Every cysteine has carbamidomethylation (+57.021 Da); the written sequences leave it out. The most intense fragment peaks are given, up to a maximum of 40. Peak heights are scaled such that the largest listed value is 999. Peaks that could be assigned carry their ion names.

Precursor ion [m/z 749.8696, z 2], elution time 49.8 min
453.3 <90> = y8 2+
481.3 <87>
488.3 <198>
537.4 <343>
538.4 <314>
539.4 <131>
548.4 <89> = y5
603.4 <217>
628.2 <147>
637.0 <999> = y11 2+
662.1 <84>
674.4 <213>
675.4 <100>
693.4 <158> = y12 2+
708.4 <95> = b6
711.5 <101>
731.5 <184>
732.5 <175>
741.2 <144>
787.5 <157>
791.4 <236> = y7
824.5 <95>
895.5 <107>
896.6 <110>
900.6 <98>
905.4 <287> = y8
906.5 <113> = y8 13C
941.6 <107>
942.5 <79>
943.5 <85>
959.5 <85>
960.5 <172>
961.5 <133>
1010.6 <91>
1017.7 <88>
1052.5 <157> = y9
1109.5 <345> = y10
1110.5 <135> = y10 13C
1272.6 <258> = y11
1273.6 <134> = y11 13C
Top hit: LLYGFNGWQESGK
Confidence: secure, 99%
Mods: none
Molecular formula: C70H99N17O20
Calculated monoisotopic mass: 1497.7252 Da
Precursor error: -0.4 ppm
Intensity explained: 45%
Bonds covered: 7 of 12
Order taken from the database: G7-W8, Q9-K13

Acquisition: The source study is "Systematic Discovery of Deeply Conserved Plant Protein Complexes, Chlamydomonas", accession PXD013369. Species sampled: Chlamydomonas reinhardtii. Experimental condition: run type: fraction series; material: whole cells; fraction: 50. Digested with trypsin. Precursors were fragmented using CID. MS2 resolution: low (0.5 m/z tolerance).